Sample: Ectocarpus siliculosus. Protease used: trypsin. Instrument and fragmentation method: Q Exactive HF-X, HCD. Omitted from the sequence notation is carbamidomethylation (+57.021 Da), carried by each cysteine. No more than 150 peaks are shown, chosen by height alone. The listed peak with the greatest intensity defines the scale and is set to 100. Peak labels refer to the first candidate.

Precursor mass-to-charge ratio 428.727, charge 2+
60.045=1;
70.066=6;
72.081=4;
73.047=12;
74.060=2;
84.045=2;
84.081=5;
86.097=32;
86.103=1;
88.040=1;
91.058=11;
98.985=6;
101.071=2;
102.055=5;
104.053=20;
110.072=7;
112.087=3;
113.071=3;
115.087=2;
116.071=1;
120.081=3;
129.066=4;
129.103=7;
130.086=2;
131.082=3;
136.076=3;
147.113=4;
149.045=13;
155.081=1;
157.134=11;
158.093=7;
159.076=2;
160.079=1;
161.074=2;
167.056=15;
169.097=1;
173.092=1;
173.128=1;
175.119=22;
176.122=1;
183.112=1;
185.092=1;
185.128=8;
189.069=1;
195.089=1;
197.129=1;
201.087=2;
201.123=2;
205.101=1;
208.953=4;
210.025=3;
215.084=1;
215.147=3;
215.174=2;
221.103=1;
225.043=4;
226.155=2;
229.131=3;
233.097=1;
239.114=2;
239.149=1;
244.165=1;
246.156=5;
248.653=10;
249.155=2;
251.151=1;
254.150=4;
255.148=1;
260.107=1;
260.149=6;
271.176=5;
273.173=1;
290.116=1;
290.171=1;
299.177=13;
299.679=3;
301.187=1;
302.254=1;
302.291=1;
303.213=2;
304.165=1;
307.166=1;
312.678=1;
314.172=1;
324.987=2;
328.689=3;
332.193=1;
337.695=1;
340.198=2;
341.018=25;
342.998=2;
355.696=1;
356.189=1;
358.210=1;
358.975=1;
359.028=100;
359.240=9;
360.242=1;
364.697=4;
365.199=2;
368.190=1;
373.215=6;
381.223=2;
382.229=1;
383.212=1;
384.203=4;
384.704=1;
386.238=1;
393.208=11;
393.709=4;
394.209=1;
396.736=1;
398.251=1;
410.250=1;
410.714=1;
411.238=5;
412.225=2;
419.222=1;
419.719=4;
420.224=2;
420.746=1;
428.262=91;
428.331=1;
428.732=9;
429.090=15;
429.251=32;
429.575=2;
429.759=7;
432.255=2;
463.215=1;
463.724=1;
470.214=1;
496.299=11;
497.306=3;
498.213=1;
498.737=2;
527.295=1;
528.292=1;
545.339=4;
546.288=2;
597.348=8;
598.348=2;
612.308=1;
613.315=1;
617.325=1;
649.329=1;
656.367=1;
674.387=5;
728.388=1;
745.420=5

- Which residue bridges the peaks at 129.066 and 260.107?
  Gap 131.041: methionine (M), residue mass 131.040.

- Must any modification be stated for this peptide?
  No, none to report.

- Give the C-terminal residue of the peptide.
  R, that is, arginine.

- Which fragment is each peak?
  * 175.119 = y(1) +R
* 246.156 = y(2) +A
* 359.240 = y(3) +I
* 496.299 = y(4) +H
* 248.653 = y(4)²⁺
* 597.348 = y(5) +T
* 299.177 = y(5)²⁺
* 728.388 = y(6) +M
* 364.697 = y(6)²⁺
* 393.208 = y(7)²⁺ +G
* 129.066 = b(2) +AG
* 260.107 = b(3) +M
* 498.213 = b(5) +TH
* 158.093 = y(1)-NH3
* 229.131 = y(2)-NH3
* 290.171 = y(5)-H2O²⁺
* 355.696 = y(6)-H2O²⁺
* 384.203 = y(7)-H2O²⁺
* 101.071 = a(2)
* 470.214 = a(5)
* 419.719 = p-H2O²⁺
* 290.116 = GMT internal
* 74.060 = imm T
* 86.097 = imm L/I
* 104.053 = imm M
* 110.072 = imm H
* 112.087 = imm R-NH3
* 176.122 = y(1) 13C
* 249.155 = y(4)²⁺ 13C
* 299.679 = y(5)²⁺ 13C
* 360.242 = y(3) 13C
* 365.199 = y(6)²⁺ 13C
* 384.704 = y(7)-H2O²⁺ 13C
* 393.709 = y(7)²⁺ 13C
* 394.209 = y(7)²⁺ 13C2
* 420.224 = p-H2O²⁺ 13C
* 497.306 = y(4) 13C
* 598.348 = y(5) 13C

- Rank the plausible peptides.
  1. AGMTHIAR [0.99]

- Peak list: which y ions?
  y1, y2, y3, y4, y5, y6 and y7.

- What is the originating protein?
  Ribosomal protein L3 (Esi_0110_0046, D7FHR5), residues 84 to 91.

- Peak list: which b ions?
  b2, b3 and b5.

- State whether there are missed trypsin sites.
  No missed sites.